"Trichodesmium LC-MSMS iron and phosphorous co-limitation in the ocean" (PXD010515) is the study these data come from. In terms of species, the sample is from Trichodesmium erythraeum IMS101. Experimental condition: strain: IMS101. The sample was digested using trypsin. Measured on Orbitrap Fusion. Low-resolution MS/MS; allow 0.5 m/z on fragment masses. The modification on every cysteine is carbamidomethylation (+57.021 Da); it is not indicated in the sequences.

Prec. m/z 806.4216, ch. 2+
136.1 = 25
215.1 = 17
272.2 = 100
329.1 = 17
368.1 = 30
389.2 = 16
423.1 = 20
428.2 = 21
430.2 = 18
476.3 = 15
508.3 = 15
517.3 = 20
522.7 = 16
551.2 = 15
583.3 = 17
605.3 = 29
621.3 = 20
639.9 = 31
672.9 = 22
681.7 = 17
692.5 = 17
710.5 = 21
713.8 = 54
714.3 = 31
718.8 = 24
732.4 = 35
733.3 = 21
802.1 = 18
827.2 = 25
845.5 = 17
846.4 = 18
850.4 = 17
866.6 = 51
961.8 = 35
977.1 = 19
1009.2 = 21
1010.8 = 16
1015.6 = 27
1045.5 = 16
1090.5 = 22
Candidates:
1. GYFAGTGILSQEQLK	0.90
Modifications: none
Chemical formula: C73H114N18O23
Precursor mass error: -1.1 ppm
Share of listed intensity explained: 25%
Bond coverage: 5 of 14
Protein match: Uncharacterized protein (Tery_4338, Q10WP4)
Protein positions: 402-416
Order taken from the database: G1-F3, A4-T6, G7-I8, S10-Q11, E12-K15
Peak identities: 136.1 is immonium Y | 368.1 is b3 | 423.1 is y7(2+) | 508.3 is y9(2+) | 517.3 is y4 | 714.3 is y6-18 | 732.4 is y6 | 733.3 is y6 isotope | 845.5 is y7 | 1015.6 is y9